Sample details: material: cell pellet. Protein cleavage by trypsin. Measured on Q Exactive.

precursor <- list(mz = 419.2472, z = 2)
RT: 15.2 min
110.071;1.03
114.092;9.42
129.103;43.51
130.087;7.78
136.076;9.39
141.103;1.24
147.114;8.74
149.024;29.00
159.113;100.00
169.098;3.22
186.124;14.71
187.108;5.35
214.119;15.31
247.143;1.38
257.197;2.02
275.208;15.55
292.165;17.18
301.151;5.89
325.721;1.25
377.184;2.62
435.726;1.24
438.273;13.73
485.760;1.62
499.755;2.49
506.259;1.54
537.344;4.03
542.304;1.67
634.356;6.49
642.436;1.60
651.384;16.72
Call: SVNVYKK [99%]
Modified residues: none; Chemical formula: C38H64N10O11; Monoisotopic mass: 836.4756 Da; Precursor neutral mass: 836.480 Da
Matched peaks:
110.071;1.03 [?]
114.092;9.42 [?]
129.103;43.51 [y1-H2O]
130.087;7.78 [y1-NH3]
136.076;9.39 [imm(Y)]
141.103;1.24 [?]
147.114;8.74 [y1]
149.024;29.00 [?]
159.113;100.00 [a2]
169.098;3.22 [b2-H2O]
186.124;14.71 [VN-CO internal]
187.108;5.35 [b2]
214.119;15.31 [VN internal]
247.143;1.38 [?]
257.197;2.02 [y2-H2O]
275.208;15.55 [y2]
292.165;17.18 [YK internal]
301.151;5.89 [b3]
325.721;1.25 [?]
377.184;2.62 [NVY internal]
435.726;1.24 [?]
438.273;13.73 [y3]
485.760;1.62 [?]
499.755;2.49 [?]
506.259;1.54 [?]
537.344;4.03 [y4]
542.304;1.67 [?]
634.356;6.49 [y5-NH3]
642.436;1.60 [?]
651.384;16.72 [y5]